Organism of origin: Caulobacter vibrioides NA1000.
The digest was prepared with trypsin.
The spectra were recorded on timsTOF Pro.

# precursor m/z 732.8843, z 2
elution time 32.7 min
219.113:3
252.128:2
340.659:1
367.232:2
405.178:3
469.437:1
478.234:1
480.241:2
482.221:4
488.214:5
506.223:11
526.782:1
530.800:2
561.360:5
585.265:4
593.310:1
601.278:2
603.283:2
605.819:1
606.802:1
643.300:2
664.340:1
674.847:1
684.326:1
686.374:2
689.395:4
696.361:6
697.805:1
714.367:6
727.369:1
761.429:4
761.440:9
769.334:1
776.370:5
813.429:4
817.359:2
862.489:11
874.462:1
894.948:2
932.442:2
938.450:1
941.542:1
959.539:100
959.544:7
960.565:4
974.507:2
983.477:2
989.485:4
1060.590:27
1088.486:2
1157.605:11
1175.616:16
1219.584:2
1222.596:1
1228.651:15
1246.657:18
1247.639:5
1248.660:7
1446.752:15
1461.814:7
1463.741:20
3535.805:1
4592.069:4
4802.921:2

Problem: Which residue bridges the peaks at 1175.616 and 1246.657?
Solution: Taking the difference yields 71.041, in agreement with alanine (A), residue mass 71.037.

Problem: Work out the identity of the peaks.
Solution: 959.539 y9 | 1060.590 y10 | 1246.657 y12 | 1175.616 y11 | 1228.651 y12-H2O | 862.489 y8 | 506.223 b5 | 1157.605 y11-H2O | 761.440 y7 | 561.360 y5 | 488.214 b5-H2O | 585.265 b6-H2O | 405.178 b4 | 219.113 b2 | 530.800 y10++ | 1219.584 b12 | 603.283 b6 | 1088.486 b11-H2O

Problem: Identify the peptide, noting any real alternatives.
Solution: AFADTPTAETTLVK
Probability correct: 99%
Other candidates: -

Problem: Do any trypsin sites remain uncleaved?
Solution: There are none.

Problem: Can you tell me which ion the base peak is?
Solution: The peak at m/z 959.539 is the ion y9, which here means the last 9 residues (PTAETTLVK), charge 1+.

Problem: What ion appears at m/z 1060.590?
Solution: The ion at m/z 1060.590 is y10, corresponding to the last 10 residues (TPTAETTLVK), charge 1+.

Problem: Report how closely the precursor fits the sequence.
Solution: Calculated m/z 732.8827 implies an error of +2.2 ppm.